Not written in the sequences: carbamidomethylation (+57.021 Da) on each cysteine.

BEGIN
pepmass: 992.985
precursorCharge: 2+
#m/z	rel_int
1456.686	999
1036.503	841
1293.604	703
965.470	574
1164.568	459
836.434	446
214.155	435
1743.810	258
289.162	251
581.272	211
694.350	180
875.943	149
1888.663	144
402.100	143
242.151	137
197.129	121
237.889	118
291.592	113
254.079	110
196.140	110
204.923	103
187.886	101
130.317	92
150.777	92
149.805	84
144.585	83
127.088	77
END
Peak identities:
y13	1456.686
y10	1036.503
y12	1293.604
y9	965.470
y11	1164.568
y8	836.434
a2	214.155
y16	1743.810
y3	289.162
y5	581.272
y6	694.350
b2	242.151
First choice: QLSSIYEQAEAAIYEGGR
Estimated probability: 99%
Mods: none
Molecular formula: C86H133N23O31
Calculated monoisotopic mass: 1983.9538 Da
Matched intensity: 77%
Bonds covered: 10 of 17
Protein: STAGA complex 65 subunit gamma-like (LOC113503060, A0A7E5WIR3)
Location: 69-86
Taxon: Trichoplusia ni
Observed mass: 1983.955 Da
Residues whose order the peaks leave open: Q1-L2, S3-I5, Y14-E15, G16-R18

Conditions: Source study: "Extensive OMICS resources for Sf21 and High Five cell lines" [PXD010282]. The study covers Spodoptera frugiperda and Trichoplusia ni. Sample conditions: strain: High Five; material: cells; extract: tryptic peptides, high pH reversed-phase prefractionated; method: MaxQuant Andromeda peak list, HCD FTMS. Proteins were subjected to digestion with trypsin. Fragment m/z values are singly charged equivalents where a charge could be assigned, and as recorded otherwise.